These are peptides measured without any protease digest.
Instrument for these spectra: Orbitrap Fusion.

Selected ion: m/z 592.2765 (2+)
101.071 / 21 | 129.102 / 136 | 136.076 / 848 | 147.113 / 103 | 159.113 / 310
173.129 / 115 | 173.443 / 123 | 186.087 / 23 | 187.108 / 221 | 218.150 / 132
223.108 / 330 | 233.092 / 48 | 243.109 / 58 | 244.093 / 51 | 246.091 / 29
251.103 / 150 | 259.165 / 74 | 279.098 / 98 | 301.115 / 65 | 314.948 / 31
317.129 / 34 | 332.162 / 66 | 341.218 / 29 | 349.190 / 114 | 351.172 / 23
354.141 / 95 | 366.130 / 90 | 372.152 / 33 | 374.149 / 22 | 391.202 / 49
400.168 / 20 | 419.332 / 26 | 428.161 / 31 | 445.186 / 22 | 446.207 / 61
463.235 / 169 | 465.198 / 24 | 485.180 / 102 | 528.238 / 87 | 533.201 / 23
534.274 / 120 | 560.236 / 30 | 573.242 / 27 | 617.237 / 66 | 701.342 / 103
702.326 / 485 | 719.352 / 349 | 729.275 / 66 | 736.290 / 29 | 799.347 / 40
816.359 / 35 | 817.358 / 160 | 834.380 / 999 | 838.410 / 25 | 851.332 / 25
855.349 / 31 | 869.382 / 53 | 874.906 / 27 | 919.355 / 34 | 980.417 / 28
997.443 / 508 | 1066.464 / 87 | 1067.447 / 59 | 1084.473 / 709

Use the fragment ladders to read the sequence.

Precursor neutral mass is 1182.538 Da (m/z 592.2765, charge state 2+).

Take water plus a proton (19.018) as the start and read the y series from the C-terminus:
y1 147.113: +128.095 = K
y2 218.150: +71.037 = A
y3 349.190: +131.040 = M
y4 463.235: +114.045 = N
y5 534.274: +71.039 = A
y7 719.352: +185.078 = a gap that fits A + N, or G + Q (order open)
y8 834.380: +115.028 = D
y9 997.443: +163.063 = Y
y10 1084.473: +87.030 = S
Going from the last y ion to the whole peptide (MH+): 99.07 = V

The b ladder begins at 1.007 (a proton) and is read from the N-terminus:
b2 187.108: +186.101 = a gap that fits S + V (order open)
b4 465.198: +278.090 = a gap that fits D + Y, or F + M, or M + M(+15.99) (order open)

The steps fix VSYD(185.078 Da)ANMAK, where a mass stands for residues that they leave open.

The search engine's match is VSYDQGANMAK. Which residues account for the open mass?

The gap of 185.078 is QG, calculated 185.080.
The peptide's calculated mass is 1182.534 Da.

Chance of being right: 0.99
Ions assigned:
147.113  y1
218.150  y2
349.190  y3
463.235  y4
534.274  y5
719.352  y7
834.380  y8
997.443  y9
1084.473  y10
187.108  b2
465.198  b4
129.102  y1-H2O
446.207  y4-NH3
702.326  y7-NH3
980.417  y9-NH3
1066.464  y10-H2O
1067.447  y10-NH3
332.162  b3-H2O
159.113  a2
186.087  int. QG
223.108  int. SY-CO
233.092  int. SY-H2O
243.109  int. GAN
244.093  int. DQ
246.091  int. NM
251.103  int. SY
279.098  int. YD
301.115  int. DQG
317.129  int. ANM
366.130  int. SYD
372.152  int. DQGA
374.149  int. GANM
101.071  Imm-Q
136.076  Imm-Y